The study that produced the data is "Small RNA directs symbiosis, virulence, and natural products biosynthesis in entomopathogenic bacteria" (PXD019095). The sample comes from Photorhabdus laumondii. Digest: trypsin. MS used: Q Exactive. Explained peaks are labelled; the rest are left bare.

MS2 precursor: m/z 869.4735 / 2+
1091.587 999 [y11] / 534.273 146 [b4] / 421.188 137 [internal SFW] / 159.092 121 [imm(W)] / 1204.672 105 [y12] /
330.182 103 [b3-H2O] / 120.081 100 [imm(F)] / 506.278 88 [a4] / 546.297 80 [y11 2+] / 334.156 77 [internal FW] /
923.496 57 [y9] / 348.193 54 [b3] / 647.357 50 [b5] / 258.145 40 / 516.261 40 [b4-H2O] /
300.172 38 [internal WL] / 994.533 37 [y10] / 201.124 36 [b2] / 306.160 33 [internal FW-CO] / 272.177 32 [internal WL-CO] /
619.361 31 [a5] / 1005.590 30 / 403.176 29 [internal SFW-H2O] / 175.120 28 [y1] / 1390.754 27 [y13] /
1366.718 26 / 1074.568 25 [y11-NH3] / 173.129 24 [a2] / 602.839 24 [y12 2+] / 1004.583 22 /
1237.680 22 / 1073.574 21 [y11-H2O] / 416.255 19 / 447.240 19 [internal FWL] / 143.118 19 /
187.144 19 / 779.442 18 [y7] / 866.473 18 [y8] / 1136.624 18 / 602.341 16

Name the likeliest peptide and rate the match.
ISFWLPAGSFATSVVR, probability 99%

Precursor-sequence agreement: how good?
Calculation gives m/z 869.4698, hence an error of +4.3 ppm.